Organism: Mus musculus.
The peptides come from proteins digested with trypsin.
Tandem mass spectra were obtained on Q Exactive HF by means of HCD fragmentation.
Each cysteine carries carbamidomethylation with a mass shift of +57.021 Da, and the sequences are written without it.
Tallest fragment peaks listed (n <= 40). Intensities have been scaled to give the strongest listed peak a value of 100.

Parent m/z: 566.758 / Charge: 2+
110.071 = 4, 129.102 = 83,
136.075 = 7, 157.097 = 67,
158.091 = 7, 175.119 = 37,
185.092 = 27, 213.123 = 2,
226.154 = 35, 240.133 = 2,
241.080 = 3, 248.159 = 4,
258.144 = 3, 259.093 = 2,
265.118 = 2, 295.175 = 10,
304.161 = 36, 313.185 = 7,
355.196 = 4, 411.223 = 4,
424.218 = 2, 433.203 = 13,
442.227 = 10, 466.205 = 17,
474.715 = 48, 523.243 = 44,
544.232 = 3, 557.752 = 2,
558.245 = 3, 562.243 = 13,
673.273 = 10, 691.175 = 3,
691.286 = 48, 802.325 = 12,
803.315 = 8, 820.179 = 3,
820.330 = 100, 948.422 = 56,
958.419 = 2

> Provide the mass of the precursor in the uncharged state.
1131.501 Da, the result of (m/z minus 1.00728) times 2.

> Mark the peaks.
y1 +R = 175.12 | y2 +E = 304.16 | y3 +E = 433.20 | y4 +E = 562.24 | y5 +E = 691.29 | y6 +E = 820.33 | y7 +K = 948.42 | y7 2+ = 474.72 | y8 2+ +P = 523.24 | b2 +SP = 185.09 | b3 +K = 313.19 | b4 +E = 442.23 | y1-NH3 = 158.09 | y4-H2O = 544.23 | y5-H2O = 673.27 | y6-H2O = 802.33 | y7-NH3 2+ = 466.21 | b3-H2O = 295.18 | b4-H2O = 424.22 | a2 = 157.10 | p-H2O 2+ = 557.75 | p-NH3 2+ = 558.25 | int. PK = 226.15 | int. KE-H2O = 240.13 | int. EE-H2O = 241.08 | int. KE = 258.14 | int. EE = 259.09 | int. PKE = 355.20

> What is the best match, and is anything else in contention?
SPKEEEEER [99%]

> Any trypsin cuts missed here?
The chain stayed uncut after K3, which makes 1.

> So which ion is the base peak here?
m/z 820.330 is identified as y6, representing the last 6 residues (EEEEER), charge 1+.